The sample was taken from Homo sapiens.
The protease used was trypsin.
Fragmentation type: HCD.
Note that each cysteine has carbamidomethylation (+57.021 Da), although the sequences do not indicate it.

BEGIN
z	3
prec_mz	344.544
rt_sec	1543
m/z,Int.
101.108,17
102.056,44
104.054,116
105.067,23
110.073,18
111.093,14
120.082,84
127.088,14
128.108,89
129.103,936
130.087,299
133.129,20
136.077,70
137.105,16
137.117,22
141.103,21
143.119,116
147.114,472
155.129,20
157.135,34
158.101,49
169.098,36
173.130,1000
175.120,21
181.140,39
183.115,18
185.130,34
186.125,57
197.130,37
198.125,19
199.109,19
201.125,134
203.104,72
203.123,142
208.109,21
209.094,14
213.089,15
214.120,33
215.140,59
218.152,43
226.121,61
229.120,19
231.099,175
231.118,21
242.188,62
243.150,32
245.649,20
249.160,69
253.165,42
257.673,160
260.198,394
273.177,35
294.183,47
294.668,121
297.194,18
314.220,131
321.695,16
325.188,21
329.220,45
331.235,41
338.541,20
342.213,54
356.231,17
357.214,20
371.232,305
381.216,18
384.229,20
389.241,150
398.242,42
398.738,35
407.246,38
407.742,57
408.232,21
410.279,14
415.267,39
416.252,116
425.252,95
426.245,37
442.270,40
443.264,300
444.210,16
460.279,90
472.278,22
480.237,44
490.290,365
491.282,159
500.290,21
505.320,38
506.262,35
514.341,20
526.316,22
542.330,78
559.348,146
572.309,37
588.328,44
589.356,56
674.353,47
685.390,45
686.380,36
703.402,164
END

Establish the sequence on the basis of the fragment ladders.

A precursor at m/z 344.544 with charge 3+ means a neutral mass of 1030.610 Da.

With water plus a proton (19.018) as the starting point, the y ladder from the C-terminus reads:
y1 147.114: +128.096 = K
y2 260.198: +113.084 = L/I
y3 389.241: +129.043 = E
y4 490.290: +101.049 = T
y5 589.356: +99.066 = V
y6 703.402: +114.046 = N
MH+ minus the last y ion: 328.22 = an unassigned stretch

b series, read from the N-terminus, starting from a proton (1.007):
b2 201.125: +200.118 = a gap (could be L/I + S, or T + V, in either order)
b3 329.220: +128.095 = K
b4 443.264: +114.044 = N
b5 542.330: +99.066 = V

What the steps support is <200.118>KNVTELK; they leave the rest open. Read L as L or I.

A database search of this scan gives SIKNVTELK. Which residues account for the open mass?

200.118 = SI (calculated 200.116)
The whole peptide comes to 1030.602 Da, against 1030.610 measured.

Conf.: almost certain, 99%
What each peak is: K immonium 101.108 | E immonium 102.056 | y_1-18 129.103 | y_1-17 130.087 | y_1 147.114 | a_2 173.130 | b_2-18 183.115 | internal NV-28 186.125 | b_2 201.125 | internal TE-28 203.104 | internal TE-18 213.089 | internal NV 214.120 | internal TE 231.099 | y_2-18 242.188 | y_4^2+ 245.649 | y_2 260.198 | b_3 329.220 | prec-18^3+ 338.541 | internal KNV 342.213 | internal IKN 356.231 | y_3-18 371.232 | y_3 389.241 | y_7-18^2+ 407.246 | y_7-17^2+ 407.742 | a_4 415.267 | y_7^2+ 416.252 | b_4-18 425.252 | b_4 443.264 | internal NVTE 444.210 | y_4-18 472.278 | y_4 490.290 | a_5 514.341 | b_5 542.330 | y_5 589.356 | y_6-18 685.390 | y_6-17 686.380 | y_6 703.402